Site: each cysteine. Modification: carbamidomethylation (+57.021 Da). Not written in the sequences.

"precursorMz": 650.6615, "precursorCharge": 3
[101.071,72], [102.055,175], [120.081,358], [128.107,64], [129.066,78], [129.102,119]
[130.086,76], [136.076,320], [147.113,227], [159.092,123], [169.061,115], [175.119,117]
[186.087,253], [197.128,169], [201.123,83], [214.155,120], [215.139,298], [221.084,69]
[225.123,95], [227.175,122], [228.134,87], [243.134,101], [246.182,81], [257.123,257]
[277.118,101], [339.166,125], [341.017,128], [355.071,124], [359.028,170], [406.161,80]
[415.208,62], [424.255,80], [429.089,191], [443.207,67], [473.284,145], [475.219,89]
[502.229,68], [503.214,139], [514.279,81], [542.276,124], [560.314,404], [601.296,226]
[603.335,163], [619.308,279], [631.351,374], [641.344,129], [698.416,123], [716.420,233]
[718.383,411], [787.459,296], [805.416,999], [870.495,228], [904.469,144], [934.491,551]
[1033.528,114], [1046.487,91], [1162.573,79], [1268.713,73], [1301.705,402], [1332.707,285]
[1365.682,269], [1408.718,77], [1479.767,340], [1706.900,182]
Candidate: GQAWVVFEEVSSASNALR
How sure: confident, 99%
Chemical formula: C86H132N24O28; Share of listed intensity explained: 41%; Bonds covered: 14 of 17; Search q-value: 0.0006; Stretches of unproven order: G1-Q2, N15-L17
Peak annotations: 175.119 -> y1; 473.284 -> y4; 560.314 -> y5; 631.351 -> y6; 718.383 -> y7; 805.416 -> y8; 904.469 -> y9; 1033.528 -> y10; 1162.573 -> y11; 1408.718 -> y13; 186.087 -> b2; 257.123 -> b3; 443.207 -> b4; 542.276 -> b5; 641.344 -> b6; 1046.487 -> b9; 169.061 -> b2-NH3; 415.208 -> a4; 514.279 -> a5; 406.161 -> int. FEE; 101.071 -> immonium Q; 102.055 -> immonium E; 120.081 -> immonium F; 159.092 -> immonium W

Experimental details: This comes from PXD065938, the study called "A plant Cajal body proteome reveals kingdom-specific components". The sample originates from Nicotiana benthamiana. Sample conditions: material: leaf nuclear fractions and isolated Cajal bodies; extract: fluorescence-activated sorted nuclei and particles, crosslink reversed; method: label-free, Orbitrap Exploris 480, top20 HCD; pooled peak list. Digestion enzyme: trypsin. Charge deconvolution was applied to those fragments whose charge was readable.